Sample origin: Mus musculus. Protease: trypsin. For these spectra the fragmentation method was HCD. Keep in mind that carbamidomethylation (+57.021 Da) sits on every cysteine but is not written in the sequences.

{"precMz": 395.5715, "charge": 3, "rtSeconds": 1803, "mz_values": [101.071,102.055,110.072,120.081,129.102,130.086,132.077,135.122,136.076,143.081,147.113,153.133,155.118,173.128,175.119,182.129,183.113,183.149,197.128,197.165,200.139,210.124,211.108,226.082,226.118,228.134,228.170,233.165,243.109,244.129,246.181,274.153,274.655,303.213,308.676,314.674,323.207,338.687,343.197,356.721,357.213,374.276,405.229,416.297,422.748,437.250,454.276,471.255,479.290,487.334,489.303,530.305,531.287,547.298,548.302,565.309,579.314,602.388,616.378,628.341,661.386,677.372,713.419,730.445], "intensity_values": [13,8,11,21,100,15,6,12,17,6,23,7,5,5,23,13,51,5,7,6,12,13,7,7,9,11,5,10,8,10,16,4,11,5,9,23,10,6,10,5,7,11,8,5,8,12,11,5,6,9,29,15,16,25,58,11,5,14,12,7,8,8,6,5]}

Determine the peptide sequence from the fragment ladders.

Charge 3+ and m/z 395.5715 put the neutral mass of the precursor at 1183.693 Da.

The y ions, taken from the C-terminus, build up from water plus a proton (19.018):
y1 147.113: +128.095 = K
y2 246.181: +99.068 = V
y3 374.276: +128.095 = K
y4 489.303: +115.027 = D
y5 602.388: +113.085 = L/I
y6 730.445: +128.057 = Q
Last y ion to MH+: 454.25 = an unresolved gap

Sequence with mass gaps: <gap 454.25>QLDKVK. L stands for leucine or isoleucine, which have the same mass.

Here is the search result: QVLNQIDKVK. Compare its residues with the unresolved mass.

The gap of 454.25 is QVLN, calculated 454.254.
Its calculated mass is 1183.692 Da, and the precursor gives 1183.693.

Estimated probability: 0.99
Ion assignments: 101.07 (a1), 129.10 (y1-H2O), 130.09 (y1-NH3), 147.11 (y1), 200.14 (a2), 210.12 (b2-H2O), 211.11 (b2-NH3), 228.13 (b2), 228.17 (y2-H2O), 246.18 (y2), 323.21 (b3-H2O), 343.20 (internal-DKV), 356.72 (y6-H2O^2), 357.21 (y6-NH3^2), 374.28 (y3), 422.75 (y7^2), 437.25 (b4-H2O), 479.29 (y8^2), 489.30 (y4), 565.31 (b5-H2O), 602.39 (y5), 713.42 (y6-NH3), 730.45 (y6)